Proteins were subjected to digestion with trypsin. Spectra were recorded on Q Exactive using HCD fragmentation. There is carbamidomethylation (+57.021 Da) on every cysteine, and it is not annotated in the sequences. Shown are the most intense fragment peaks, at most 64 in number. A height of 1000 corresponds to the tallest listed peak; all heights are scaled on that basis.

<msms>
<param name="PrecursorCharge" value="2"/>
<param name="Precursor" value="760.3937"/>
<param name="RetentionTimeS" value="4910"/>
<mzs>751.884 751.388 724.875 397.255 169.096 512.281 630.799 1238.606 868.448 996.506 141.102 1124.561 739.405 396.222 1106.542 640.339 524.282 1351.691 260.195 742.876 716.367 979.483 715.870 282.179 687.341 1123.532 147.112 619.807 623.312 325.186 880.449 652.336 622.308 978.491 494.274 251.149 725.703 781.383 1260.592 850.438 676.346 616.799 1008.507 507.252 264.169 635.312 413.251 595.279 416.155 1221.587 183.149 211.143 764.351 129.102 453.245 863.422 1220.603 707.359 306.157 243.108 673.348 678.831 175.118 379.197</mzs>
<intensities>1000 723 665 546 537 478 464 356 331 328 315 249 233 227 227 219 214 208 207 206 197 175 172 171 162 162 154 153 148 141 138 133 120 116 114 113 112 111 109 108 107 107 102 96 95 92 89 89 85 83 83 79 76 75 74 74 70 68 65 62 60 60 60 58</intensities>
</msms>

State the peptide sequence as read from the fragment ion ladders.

Taking the precursor at m/z 760.3937 with its charge of 2+, we get a neutral mass of 1518.773 Da.

y ladder, read from the C-terminal end, beginning with water plus a proton (19.018):
y1 147.112: +128.094 = K
y2 260.195: +113.083 = L/I
y3 397.255: +137.060 = H
y4 512.281: +115.026 = perhaps D
y5 640.339: +128.058 = Q
y6 739.405: +99.066 = V
y7 868.448: +129.043 = E
y8 996.506: +128.058 = Q
y9 1124.561: +128.055 = Q
y10 1238.606: +114.045 = N
y11 1351.691: +113.085 = L/I
Spacing between the final y ion and MH+: 168.09 = a gap that fits A + P (order open)

Stepping through the b ions from the N-terminus, beginning from a proton (1.007):
b2 169.096: +168.089 = a gap that fits A + P (order open)
b3 282.179: +113.083 = L/I
b4 396.222: +114.043 = N
b5 524.282: +128.060 = Q
b6 652.336: +128.054 = Q
b7 781.383: +129.047 = E
b8 880.449: +99.066 = V
b9 1008.507: +128.058 = Q
b10 1123.532: +115.025 = perhaps D
b11 1260.592: +137.060 = H
Final b -> MH+ less water: 241.18 = a gap that fits K + L/I (order open)

Reading, N- to C-terminus: {168.089}LNQQEVQ{115.025}HLK (unresolved stretches are given as masses). I and L are not distinguished.

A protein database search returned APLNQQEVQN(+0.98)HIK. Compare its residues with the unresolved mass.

The gap of 168.089 is AP, calculated 168.090.
The gap of 115.025 is N(+0.98), calculated 115.027.
The whole peptide comes to 1518.779 Da, against 1518.773 measured.

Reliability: 99%
Peak identities: y1 (147.11) | y2 (260.20) | y3 (397.26) | y4 (512.28) | y5 (640.34) | y6 (739.41) | y7 (868.45) | y8 (996.51) | y9 (1124.56) | y10 (1238.61) | y10 2+ (619.81) | y11 (1351.69) | y11 2+ (676.35) | y12 2+ (724.88) | b2 (169.10) | b3 (282.18) | b4 (396.22) | b5 (524.28) | b6 (652.34) | b7 (781.38) | b8 (880.45) | b9 (1008.51) | b10 (1123.53) | b11 (1260.59) | b11 2+ (630.80) | b12 2+ (687.34) | y1-H2O (129.10) | y4-H2O (494.27) | y5-NH3 (623.31) | y7-H2O (850.44) | y8-H2O (978.49) | y8-NH3 (979.48) | y10-H2O (1220.60) | y10-NH3 (1221.59) | y12-H2O 2+ (715.87) | y12-NH3 2+ (716.37) | b3-H2O (264.17) | b4-NH3 (379.20) | b5-NH3 (507.25) | b6-NH3 (635.31) | b7-NH3 (764.35) | b8-NH3 (863.42) | b12-NH3 2+ (678.83) | a2 (141.10) | prec-H2O 2+ (751.39) | prec-NH3 2+ (751.88) | int. PL-CO (183.15) | int. PL (211.14) | int. NQ (243.11) | int. HI (251.15) | int. PLN (325.19) | int. PLNQ (453.25)